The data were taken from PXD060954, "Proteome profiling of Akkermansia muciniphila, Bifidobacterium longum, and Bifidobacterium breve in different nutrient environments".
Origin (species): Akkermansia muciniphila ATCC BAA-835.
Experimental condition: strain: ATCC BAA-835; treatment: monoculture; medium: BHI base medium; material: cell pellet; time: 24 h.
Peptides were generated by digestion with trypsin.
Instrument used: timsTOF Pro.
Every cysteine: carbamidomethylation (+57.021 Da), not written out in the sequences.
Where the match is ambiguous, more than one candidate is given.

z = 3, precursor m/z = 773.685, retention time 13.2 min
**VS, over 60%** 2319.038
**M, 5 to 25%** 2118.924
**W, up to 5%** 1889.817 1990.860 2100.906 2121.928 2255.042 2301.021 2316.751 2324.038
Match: TVGATVTSTNGQVGIGDNVSM[+15.9949]EK and a calcium ion in place of two protons (+37.947 Da), position not fixed by the fragments
Certainty: 40%
Lower-ranked matches: anything else 60%
Precursor neutral mass: 2318.033 Da
Fragment assignments:
1889.817: y18
1990.860: y19 +T
2118.924: y21 +GA
2100.906: y21-H2O
2319.038: precursor